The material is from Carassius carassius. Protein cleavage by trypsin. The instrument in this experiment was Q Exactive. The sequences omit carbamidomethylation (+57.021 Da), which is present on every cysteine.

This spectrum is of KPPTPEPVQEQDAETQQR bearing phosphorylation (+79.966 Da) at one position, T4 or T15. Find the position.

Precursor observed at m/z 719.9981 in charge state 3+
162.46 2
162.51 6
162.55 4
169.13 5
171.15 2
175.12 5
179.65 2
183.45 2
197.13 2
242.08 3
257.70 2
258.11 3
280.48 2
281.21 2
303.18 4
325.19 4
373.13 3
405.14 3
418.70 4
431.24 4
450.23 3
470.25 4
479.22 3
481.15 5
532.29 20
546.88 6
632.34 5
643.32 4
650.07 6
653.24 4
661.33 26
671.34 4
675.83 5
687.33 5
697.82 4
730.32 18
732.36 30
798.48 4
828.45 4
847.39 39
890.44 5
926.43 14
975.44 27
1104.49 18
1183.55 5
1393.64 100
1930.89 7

The observation of y6 at 732.36, y7 at 847.39 and y8 at 975.44 is consistent with T4 and inconsistent with T15. The answer is T4, corresponding to KPPT(ph)PEPVQEQDAETQQR.

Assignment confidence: 0.99
Marked peaks:
175.12	y1
303.18	y2
431.24	y3
532.29	y4
661.33	y5
732.36	y6
847.39	y7
975.44	y8
1104.49	y9
730.32	b6
926.43	b8
1183.55	b10
643.32	y5-H2O
479.22	y8-H2O^2
632.34	b6-H3PO4
828.45	b8-H3PO4
687.33	precursor-H3PO4^3
169.13	int. PV-CO
197.13	int. PV
258.11	int. QE
325.19	int. PVQ
373.13	int. EQD